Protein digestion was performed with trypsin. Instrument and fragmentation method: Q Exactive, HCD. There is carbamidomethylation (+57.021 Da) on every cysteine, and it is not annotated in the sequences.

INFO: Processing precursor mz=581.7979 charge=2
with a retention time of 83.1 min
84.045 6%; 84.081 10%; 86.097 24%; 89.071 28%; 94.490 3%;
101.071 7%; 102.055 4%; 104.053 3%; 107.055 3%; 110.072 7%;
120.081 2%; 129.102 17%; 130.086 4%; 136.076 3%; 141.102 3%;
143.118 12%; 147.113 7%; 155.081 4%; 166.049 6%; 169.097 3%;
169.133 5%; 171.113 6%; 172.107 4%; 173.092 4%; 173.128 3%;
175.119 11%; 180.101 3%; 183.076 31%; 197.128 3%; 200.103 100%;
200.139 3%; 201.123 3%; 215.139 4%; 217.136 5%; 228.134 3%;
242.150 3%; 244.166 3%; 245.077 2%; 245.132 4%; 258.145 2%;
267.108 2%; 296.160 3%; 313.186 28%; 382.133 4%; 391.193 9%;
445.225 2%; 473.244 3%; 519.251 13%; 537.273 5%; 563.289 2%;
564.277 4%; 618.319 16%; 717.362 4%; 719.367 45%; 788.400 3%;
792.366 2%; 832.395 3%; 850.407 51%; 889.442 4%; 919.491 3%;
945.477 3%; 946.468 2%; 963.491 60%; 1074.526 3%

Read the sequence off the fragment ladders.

Since the precursor at m/z 581.7979 has charge 2+, its neutral mass is 1161.581 Da.

y ladder as read from the C-terminus, with water plus a proton (19.018) as the base:
y1 175.119: +156.101 = R
y3 391.193: +216.074 = a gap, perhaps D + T, or E + S
y4 519.251: +128.058 = Q
y5 618.319: +99.068 = V
y6 719.367: +101.048 = T
y7 850.407: +131.040 = M
y8 963.491: +113.084 = L/I
MH+ exceeds the last y ion by 199.10, corresponding to a gap, perhaps A + Q

b-ion ladder, read starting at the N-terminus, from a single proton (1.007):
b2 200.103: +199.096 = a gap, perhaps A + Q
b3 313.186: +113.083 = L/I

Combined: [gap 199.096]LMTVQ[gap 216.074]R. These steps give only the mass of each gap. L is written for L/I.

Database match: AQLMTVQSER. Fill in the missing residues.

Gap 199.096 -> AQ (199.096)
Gap 216.074 -> SE (216.075)
The whole peptide comes to 1161.581 Da, against 1161.581 measured.

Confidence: near certain
Interpreted peaks: {"y1": 175.119, "y3": 391.193, "y4": 519.251, "y5": 618.319, "y6": 719.367, "y7": 850.407, "y8": 963.491, "b2": 200.103, "b3": 313.186, "y7-H2O": 832.395, "y8-H2O": 945.477, "y8-NH3": 946.468, "y8-H2O++": 473.244, "y9-NH3": 1074.526, "y9-H2O++": 537.273, "b2-NH3": 183.076, "b3-NH3": 296.160, "a2": 172.107, "TV-CO internal": 173.128, "VQ-CO internal": 200.139, "TV internal": 201.123, "LM-CO internal": 217.136, "VQ internal": 228.134, "QL internal": 242.150, "LM internal": 245.132, "imm E-H2O": 84.045, "imm L/I": 86.097, "imm Q": 101.071, "imm E": 102.055, "imm M": 104.053}